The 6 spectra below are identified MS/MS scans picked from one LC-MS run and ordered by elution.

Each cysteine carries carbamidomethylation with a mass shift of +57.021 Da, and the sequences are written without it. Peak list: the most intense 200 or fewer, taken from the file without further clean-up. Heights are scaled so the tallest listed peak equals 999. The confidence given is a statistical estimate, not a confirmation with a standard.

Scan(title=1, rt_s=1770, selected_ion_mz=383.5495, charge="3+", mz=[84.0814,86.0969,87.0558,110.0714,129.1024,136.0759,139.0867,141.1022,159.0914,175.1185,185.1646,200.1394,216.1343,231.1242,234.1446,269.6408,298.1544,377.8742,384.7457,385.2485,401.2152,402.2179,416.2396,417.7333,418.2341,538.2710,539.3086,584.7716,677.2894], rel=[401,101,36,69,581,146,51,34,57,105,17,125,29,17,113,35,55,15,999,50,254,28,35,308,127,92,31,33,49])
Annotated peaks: imm K-NH3 at 84.0814, imm H at 110.0714, imm W at 159.0914, y1 at 175.1185, y4 2+ at 269.6408, b2-NH3 at 298.1544, precursor-NH3 3+ at 377.8742, y3 at 401.2152, y3 13C at 402.2179, y7 2+ at 417.7333, y7 2+ 13C at 418.2341, y4 at 538.2710
Suggested sequence: KWPAKHPER
ID confidence: very strong

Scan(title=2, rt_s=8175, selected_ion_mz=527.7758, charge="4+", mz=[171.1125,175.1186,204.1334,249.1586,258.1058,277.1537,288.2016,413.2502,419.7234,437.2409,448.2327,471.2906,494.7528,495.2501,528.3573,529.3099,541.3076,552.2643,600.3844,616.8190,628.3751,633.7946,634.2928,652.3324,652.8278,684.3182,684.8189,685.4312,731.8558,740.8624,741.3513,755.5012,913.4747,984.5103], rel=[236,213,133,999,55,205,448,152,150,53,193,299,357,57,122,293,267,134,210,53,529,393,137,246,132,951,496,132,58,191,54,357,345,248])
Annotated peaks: y1 at 175.1186, y2 at 288.2016, b8-NH3 2+ at 413.2502, y6 2+ at 437.2409, y7 2+ at 494.7528, y7 2+ 13C at 495.2501, y8 2+ at 552.2643, a6 at 600.3844, b6 at 628.3751, y9 2+ at 633.7946, y9 2+ 13C at 634.2928, y10 2+ at 684.3182, y10 2+ 13C at 684.8189, y11-H2O 2+ at 731.8558, y11 2+ at 740.8624
Suggested sequence: LRTGTVLTYDDRNWELR
ID confidence: very strong

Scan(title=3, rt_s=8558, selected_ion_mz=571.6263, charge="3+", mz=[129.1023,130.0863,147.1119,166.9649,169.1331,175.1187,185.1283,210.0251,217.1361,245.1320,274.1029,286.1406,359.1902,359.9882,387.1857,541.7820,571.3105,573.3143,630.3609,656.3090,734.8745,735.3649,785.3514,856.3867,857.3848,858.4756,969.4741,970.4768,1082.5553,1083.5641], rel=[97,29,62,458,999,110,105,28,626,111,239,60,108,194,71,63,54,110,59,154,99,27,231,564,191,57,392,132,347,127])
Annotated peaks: y1 at 175.1187, int. LA at 185.1283, a2 at 217.1361, b2 at 245.1320, int. TDG at 274.1029, int. DGI at 286.1406, int. TDGI at 387.1857, y9 2+ at 541.7820, y5 at 656.3090, y13 2+ at 734.8745, y6 at 785.3514, y7 at 856.3867, y7 13C at 857.3848, y8 at 969.4741, y8 13C at 970.4768, y9 at 1082.5553, y9 13C at 1083.5641
Suggested sequence: LMTDGILLAETQHDR
ID confidence: very strong

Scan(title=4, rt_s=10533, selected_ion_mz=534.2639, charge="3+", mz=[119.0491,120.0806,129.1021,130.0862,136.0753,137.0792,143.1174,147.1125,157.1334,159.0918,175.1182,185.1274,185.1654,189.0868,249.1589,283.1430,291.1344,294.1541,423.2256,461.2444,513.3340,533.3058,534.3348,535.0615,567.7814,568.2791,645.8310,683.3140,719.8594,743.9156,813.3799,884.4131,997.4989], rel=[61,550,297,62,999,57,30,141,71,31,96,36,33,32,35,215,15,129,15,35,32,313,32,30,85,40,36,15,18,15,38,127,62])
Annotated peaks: imm F at 120.0806, y1-H2O at 129.1021, y1-NH3 at 130.0862, imm Y at 136.0753, imm Y 13C at 137.0792, y1 at 147.1125, int. LA-CO at 157.1334, int. LA at 185.1274, a2 at 283.1430, int. GVH at 294.1541, y3 at 423.2256, y10 2+ at 567.7814, y10 2+ 13C at 568.2791, y12 2+ at 645.8310, y7 at 813.3799, y8 at 884.4131, y9 at 997.4989
Suggested sequence: YFGVHLAGEGFFEK
ID confidence: very strong

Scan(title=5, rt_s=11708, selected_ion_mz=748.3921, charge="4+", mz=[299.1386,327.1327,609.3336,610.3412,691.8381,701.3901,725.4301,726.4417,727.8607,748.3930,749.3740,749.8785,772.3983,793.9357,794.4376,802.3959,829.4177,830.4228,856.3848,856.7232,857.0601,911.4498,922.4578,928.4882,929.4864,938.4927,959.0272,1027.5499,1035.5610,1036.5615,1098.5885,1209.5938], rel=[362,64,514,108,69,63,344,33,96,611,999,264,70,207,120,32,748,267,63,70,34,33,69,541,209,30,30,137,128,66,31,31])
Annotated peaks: y5 at 609.3336, y5 13C at 610.3412, precursor 4+ at 748.3930, y6 at 772.3983, y7 at 829.4177, y7 13C at 830.4228, b18 2+ at 911.4498, y8 at 928.4882, y8 13C at 929.4864, y9 at 1027.5499, y10 at 1098.5885
Suggested sequence: IGTAEVESALVLHDSVAEAAVVGYPHDLK
ID confidence: strong

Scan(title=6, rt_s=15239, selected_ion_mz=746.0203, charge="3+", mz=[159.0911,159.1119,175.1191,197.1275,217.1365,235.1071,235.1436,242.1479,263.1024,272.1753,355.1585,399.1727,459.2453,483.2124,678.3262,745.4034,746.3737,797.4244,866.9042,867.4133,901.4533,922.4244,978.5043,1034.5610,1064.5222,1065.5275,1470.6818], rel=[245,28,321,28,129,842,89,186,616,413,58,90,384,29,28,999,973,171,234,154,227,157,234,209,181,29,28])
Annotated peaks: y1 at 175.1191, y3 at 459.2453, y11 2+ at 678.3262, y14 2+ at 866.9042, y14 2+ 13C at 867.4133, y7 at 901.4533, y15-H2O 2+ at 922.4244, y8 at 1064.5222, y8 13C at 1065.5275, y12 at 1470.6818
Suggested sequence: NFLEYVDSGFYNNTIFHR
ID confidence: strong

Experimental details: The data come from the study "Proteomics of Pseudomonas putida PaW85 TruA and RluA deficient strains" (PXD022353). Sample organism: Pseudomonas putida KT2440. Conditions of this sample: strain: PaW85 (KT2440 isogenic); material: whole cells; genotype: wild type; medium: M9 glucose + casamino acids; time: mid-log phase. Protease: trypsin. Instrument = LTQ Orbitrap XL.